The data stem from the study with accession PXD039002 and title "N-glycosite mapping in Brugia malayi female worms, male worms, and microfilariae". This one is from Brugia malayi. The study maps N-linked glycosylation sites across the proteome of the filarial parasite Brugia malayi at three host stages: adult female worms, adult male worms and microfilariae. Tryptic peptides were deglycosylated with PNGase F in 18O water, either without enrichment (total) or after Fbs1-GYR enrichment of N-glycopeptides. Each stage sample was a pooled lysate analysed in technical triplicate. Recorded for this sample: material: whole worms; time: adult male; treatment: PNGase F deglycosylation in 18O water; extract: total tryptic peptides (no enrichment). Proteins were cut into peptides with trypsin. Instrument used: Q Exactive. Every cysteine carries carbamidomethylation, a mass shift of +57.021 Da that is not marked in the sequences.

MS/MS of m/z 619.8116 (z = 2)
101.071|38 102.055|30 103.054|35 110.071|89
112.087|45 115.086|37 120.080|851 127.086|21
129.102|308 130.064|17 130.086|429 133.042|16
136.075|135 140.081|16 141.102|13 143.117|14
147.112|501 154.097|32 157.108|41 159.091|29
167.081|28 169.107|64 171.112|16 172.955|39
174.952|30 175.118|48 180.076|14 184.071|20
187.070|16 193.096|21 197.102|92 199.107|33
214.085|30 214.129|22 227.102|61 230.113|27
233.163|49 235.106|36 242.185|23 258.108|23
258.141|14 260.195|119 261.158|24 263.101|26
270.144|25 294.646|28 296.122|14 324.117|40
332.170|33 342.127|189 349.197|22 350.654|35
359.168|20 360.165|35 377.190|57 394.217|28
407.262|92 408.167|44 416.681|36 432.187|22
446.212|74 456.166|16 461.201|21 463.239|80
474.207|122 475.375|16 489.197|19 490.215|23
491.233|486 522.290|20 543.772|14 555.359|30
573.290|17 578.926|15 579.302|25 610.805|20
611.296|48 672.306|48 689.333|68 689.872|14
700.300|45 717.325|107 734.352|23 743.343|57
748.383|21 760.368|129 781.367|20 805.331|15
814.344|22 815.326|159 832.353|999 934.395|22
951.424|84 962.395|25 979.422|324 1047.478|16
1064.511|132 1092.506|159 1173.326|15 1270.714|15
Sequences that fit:
1. RGYNPEDFIK - 0.99
Chemical formula: C56H83N15O17; Theoretical neutral mass: 1237.6091 Da; Precursor error: -0.4 ppm; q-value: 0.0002; Organism: Brugia malayi; Order taken from the database: R1-G2
Annotated peaks:
102.055  imm E
112.087  imm R-NH3
120.080  imm F
129.102  y1-H2O
130.086  y1-NH3
136.075  imm Y
147.112  y1
197.102  b2-NH3
199.107  int PE-CO
214.129  b2
227.102  int PE
233.163  int FI-CO
235.106  int DF-CO
242.185  y2-H2O
260.195  y2
261.158  int FI
263.101  int DF
294.646  b5^2+
324.117  int PED-H2O
342.127  int PED
349.197  a3
350.654  b6-NH3^2+
359.168  b6^2+
360.165  b3-NH3
377.190  b3
407.262  y3
408.167  b7-NH3^2+
416.681  b7^2+
432.187  int GYNP
456.166  int NPED
463.239  a4
474.207  b4-NH3
489.197  int PEDF
490.215  b8^2+
491.233  b4
522.290  y4
610.805  prec-H2O^2+
611.296  prec-NH3^2+
689.333  a6
700.300  b6-NH3
717.325  b6
748.383  y6
814.344  b7-H2O
815.326  b7-NH3
832.353  b7
951.424  a8
962.395  b8-NH3
979.422  b8
1064.511  a9
1092.506  b9